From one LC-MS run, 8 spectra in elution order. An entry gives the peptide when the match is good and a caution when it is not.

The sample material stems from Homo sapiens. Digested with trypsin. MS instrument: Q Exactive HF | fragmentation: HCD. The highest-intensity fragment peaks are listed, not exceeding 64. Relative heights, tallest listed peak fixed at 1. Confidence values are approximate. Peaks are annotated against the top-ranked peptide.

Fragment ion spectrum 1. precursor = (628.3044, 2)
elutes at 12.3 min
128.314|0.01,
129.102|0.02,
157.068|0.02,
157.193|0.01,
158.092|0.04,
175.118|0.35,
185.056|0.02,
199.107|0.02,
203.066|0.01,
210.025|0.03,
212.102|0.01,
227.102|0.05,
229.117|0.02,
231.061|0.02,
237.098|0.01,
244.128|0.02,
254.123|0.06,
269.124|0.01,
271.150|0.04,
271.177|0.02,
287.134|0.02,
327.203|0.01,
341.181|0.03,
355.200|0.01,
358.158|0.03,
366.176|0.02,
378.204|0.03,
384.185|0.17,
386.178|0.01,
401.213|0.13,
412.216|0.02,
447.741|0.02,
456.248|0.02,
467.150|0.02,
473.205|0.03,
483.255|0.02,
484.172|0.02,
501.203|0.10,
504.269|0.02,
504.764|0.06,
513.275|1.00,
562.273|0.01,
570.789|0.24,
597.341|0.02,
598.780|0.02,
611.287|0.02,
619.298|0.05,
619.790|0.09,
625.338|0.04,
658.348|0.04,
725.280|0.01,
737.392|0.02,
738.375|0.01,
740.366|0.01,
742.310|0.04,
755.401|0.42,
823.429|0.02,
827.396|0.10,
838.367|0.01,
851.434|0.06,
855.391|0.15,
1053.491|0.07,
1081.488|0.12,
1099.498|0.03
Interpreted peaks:
mz,ion
175.118,y1
401.213,y3
658.348,y6
755.401,y7
378.204,y7^2
513.275,y9^2
570.789,y10^2
231.061,b2
501.203,b4
742.310,b7
855.391,b8
1081.488,b10
158.092,y1-NH3
287.134,y2-NH3
384.185,y3-NH3
737.392,y7-H2O
738.375,y7-NH3
447.741,y8-NH3^2
504.269,y9-H2O^2
504.764,y9-NH3^2
562.273,y10-NH3^2
484.172,b4-NH3
725.280,b7-NH3
838.367,b8-NH3
203.066,a2
473.205,a4
827.396,a8
1053.491,a10
619.298,p-H2O^2
619.790,p-NH3^2
199.107,PE-CO internal
227.102,PE internal
271.150,NR internal
386.178,S(fo)NR internal
What it could be:
  DS(fo)NRPSGIPER	fairly confident
Observed mass: 1254.594 Da

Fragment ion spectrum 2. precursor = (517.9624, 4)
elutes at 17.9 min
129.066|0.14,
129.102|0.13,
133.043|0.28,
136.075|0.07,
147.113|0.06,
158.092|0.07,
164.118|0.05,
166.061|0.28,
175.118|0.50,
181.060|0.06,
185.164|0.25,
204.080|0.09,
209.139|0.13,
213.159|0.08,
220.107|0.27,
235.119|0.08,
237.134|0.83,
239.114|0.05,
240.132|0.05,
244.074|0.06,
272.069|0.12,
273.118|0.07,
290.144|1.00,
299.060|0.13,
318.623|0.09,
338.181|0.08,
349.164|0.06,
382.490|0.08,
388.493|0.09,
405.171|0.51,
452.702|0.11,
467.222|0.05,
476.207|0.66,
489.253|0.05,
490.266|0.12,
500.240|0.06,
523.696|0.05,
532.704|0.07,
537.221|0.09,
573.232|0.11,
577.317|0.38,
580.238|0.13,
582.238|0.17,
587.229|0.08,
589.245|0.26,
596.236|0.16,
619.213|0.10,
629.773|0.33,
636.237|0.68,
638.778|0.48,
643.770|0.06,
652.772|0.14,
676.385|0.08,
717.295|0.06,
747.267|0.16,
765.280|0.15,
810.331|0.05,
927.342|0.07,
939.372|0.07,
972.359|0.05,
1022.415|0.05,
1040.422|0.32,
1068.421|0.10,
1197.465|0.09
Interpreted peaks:
mz,ion
175.118,y1
290.144,y2
405.171,y3
476.207,y4
636.237,y5
318.623,y5^2
765.280,y6
237.134,b2
338.181,b3
467.222,b4
596.236,b10^2
652.772,b11^2
717.295,b12^2
158.092,y1-NH3
273.118,y2-NH3
619.213,y5-NH3
747.267,y6-H2O
587.229,b10-H2O^2
643.770,b11-H2O^2
209.139,a2
239.114,HT internal
133.043,imm C(cam)
What it could be:
  VHTEC(cam)C(cam)HGD(-h2o)LLEC(cam)ADDR	leaning
Observed mass: 2067.820 Da

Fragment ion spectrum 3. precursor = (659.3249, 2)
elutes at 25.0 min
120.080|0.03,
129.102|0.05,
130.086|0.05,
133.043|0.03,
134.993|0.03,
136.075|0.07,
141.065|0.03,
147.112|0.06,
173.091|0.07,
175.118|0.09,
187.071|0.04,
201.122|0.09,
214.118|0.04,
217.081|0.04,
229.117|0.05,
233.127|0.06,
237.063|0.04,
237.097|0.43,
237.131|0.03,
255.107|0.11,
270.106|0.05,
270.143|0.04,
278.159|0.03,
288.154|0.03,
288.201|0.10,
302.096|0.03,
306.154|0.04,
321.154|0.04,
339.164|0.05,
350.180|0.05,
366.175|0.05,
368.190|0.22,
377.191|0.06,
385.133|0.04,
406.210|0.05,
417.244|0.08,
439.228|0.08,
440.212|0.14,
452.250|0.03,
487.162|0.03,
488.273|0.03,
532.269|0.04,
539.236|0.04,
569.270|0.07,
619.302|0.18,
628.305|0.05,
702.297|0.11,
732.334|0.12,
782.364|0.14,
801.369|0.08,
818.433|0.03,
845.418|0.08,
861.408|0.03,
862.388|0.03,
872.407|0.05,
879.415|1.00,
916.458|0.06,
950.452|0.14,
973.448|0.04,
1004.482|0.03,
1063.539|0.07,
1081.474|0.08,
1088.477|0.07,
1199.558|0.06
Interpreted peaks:
mz,ion
175.118,y1
288.201,y2
417.244,y3
532.269,y4
619.302,y5
782.364,y6
879.415,y7
440.212,y7^2
950.452,y8
1063.539,y9
255.107,b2
368.190,b3
439.228,b4
861.408,y7-H2O
862.388,y7-NH3
1199.558,y10-NH3
237.097,b2-H2O
136.075,imm Y
What it could be:
  TH(ox)LAPYSDELR	leaning
Observed mass: 1316.635 Da

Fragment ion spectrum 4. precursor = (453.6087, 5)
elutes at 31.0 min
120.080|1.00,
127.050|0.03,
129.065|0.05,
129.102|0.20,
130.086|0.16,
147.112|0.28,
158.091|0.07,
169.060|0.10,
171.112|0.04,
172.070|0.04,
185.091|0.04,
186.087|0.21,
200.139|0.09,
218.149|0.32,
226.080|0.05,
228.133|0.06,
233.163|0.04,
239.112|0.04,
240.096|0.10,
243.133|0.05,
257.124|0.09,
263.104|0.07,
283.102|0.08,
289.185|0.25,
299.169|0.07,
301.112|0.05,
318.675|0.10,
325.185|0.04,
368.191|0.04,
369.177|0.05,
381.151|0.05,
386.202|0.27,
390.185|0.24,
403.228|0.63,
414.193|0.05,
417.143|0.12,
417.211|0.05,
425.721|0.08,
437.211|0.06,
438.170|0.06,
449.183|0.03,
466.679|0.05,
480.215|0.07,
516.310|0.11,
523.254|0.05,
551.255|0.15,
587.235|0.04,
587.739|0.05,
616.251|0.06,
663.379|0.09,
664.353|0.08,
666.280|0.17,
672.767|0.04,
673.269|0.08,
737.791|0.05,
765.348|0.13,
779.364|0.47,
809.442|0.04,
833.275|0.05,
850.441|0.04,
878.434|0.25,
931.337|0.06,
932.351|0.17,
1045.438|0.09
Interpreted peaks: no ion series assigned
What it could be: no confident match
Observed mass: 2263.007 Da

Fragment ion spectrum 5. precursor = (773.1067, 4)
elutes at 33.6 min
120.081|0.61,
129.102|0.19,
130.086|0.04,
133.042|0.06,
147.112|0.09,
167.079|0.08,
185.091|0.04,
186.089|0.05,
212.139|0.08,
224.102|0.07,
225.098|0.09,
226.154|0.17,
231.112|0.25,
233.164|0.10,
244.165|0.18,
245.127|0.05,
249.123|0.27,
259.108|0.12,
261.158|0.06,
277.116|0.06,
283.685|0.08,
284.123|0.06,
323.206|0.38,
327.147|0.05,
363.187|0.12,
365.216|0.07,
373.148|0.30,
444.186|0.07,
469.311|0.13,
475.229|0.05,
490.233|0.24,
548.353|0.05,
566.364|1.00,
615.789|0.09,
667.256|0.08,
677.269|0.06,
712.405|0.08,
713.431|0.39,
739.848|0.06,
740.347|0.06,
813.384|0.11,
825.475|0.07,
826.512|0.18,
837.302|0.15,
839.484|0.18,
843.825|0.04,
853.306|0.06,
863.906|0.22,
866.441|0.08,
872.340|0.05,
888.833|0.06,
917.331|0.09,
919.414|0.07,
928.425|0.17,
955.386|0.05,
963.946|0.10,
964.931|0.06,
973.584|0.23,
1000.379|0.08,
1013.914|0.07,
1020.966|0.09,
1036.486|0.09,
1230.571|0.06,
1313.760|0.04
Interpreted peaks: no ion series assigned
What it could be: unknown
Observed mass: 3088.398 Da

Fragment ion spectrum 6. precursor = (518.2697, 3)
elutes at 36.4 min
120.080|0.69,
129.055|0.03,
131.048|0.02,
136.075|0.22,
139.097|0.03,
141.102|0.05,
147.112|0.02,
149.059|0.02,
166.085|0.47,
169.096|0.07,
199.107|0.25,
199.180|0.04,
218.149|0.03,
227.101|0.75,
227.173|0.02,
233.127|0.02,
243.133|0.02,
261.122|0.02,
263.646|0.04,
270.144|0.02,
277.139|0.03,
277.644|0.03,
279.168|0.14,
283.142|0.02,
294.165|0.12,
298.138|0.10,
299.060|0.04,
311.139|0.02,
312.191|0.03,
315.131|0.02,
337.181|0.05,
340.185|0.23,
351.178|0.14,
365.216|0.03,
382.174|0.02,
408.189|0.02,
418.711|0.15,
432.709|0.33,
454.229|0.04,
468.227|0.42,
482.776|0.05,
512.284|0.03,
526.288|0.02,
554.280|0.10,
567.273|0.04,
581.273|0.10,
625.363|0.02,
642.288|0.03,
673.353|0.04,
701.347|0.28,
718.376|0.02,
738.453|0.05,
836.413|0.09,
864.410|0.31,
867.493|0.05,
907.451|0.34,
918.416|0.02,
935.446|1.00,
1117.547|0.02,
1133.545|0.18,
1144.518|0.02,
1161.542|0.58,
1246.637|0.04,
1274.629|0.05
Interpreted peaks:
mz,ion
166.085,y1
279.168,y2
294.165,b2
554.280,b4
277.644,b4^2
701.347,b5
351.178,b5^2
864.410,b6
432.709,b6^2
935.446,b7
468.227,b7^2
1161.542,b9
581.273,b9^2
1274.629,b10
277.139,b2-NH3
918.416,b7-NH3
1144.518,b9-NH3
526.288,a4
673.353,a5
836.413,a6
907.451,a7
1133.545,a9
1246.637,a10
141.102,AP-CO internal
169.096,AP internal
199.107,PE-CO internal
199.180,LL-CO internal
227.101,PE internal
227.173,LL internal
233.127,PY-CO internal
243.133,EL internal
261.122,PY internal
283.142,YF-CO internal
298.138,APE internal
311.139,YF internal
340.185,PEL internal
382.174,FYA internal
408.189,PYF internal
642.288,PYFYA internal
120.080,imm F
136.075,imm Y
What it could be:
  RHPYFYAPELLF	confident
Protein's organism: Homo sapiens
Observed mass: 1551.787 Da

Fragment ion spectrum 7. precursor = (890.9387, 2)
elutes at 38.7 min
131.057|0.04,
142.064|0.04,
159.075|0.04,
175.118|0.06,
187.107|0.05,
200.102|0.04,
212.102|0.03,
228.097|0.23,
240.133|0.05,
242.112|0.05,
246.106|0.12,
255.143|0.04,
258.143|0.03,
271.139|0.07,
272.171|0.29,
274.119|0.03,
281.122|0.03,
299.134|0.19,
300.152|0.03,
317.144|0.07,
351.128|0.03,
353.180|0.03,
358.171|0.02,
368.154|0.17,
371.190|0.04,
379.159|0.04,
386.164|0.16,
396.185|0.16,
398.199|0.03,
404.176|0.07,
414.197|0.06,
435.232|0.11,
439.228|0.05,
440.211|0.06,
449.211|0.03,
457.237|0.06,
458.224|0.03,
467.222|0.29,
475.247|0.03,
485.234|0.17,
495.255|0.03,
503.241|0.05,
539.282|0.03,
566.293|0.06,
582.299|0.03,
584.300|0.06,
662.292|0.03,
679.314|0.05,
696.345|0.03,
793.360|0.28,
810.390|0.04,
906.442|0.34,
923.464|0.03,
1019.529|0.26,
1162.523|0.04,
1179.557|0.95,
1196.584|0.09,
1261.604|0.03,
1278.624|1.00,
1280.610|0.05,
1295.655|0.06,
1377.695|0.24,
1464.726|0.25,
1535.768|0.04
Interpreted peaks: no ion series assigned
What it could be: no peptide assigned
Observed mass: 1779.863 Da

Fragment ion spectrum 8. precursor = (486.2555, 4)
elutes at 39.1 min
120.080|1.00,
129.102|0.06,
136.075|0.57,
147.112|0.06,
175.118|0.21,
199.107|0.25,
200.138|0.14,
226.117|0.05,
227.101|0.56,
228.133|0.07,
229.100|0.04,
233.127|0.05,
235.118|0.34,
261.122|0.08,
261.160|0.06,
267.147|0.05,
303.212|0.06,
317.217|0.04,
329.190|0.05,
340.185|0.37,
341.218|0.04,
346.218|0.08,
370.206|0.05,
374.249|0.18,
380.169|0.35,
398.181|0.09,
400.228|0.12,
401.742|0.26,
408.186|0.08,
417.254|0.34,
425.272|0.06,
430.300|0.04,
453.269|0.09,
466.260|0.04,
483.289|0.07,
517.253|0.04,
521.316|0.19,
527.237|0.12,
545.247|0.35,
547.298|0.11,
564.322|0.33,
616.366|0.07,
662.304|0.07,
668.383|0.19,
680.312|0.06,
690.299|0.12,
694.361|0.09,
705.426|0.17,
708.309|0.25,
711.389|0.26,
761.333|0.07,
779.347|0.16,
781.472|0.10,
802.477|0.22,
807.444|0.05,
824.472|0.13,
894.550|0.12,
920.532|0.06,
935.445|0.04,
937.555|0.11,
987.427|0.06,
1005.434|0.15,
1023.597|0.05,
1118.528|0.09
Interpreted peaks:
mz,ion
175.118,y1
346.218,y2
417.254,y3
564.322,y4
711.389,y5
824.472,y6
937.555,y7
235.118,b2
398.181,b3
545.247,b4
708.309,b5
779.347,b6
1005.434,b8
1118.528,b9
329.190,y2-NH3
400.228,y3-NH3
547.298,y4-NH3
694.361,y5-NH3
807.444,y6-NH3
920.532,y7-NH3
380.169,b3-H2O
527.237,b4-H2O
690.299,b5-H2O
761.333,b6-H2O
987.427,b8-H2O
517.253,a4
680.312,a5
199.107,PE-CO internal
227.101,PE internal
233.127,PY-CO internal
261.122,PY internal
261.160,LF internal
340.185,PEL internal
408.186,PYF internal
453.269,PELL internal
120.080,imm F
136.075,imm Y
What it could be:
  HPYFYAPELLFFAK(carb)R	fairly confident
Protein's organism: Homo sapiens
Observed mass: 1940.993 Da